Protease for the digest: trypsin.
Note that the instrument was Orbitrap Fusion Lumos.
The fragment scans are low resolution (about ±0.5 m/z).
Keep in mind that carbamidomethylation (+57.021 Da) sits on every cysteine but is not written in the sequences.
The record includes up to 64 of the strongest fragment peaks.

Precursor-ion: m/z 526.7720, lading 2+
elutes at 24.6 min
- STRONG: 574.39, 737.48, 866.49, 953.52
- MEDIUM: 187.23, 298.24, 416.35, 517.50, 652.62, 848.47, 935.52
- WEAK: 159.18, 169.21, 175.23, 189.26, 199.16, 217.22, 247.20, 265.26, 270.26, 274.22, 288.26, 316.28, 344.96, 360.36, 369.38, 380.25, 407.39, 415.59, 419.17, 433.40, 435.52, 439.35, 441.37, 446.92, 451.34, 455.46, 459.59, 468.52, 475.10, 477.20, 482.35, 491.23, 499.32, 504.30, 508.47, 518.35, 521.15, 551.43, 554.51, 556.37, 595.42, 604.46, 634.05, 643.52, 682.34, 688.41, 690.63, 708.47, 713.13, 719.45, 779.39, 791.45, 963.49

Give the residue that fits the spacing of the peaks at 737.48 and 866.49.
The spacing of 129.01 matches glutamate (E), whose residue mass is 129.04.

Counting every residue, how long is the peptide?
The peptide has 9 residues.

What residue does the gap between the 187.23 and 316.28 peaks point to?
Observed 129.05, residue mass 129.04, matched to glutamate (E).

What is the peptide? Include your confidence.
VSEYGTQLR - 0.99

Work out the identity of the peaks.
175.23 → y1
416.35 → y3
517.50 → y4
574.39 → y5
737.48 → y6
866.49 → y7
953.52 → y8
187.23 → b2
316.28 → b3
270.26 → y2-H2O
499.32 → y4-H2O
556.37 → y5-H2O
719.45 → y6-H2O
848.47 → y7-H2O
935.52 → y8-H2O
169.21 → b2-H2O
298.24 → b3-H2O
159.18 → a2
451.34 → a4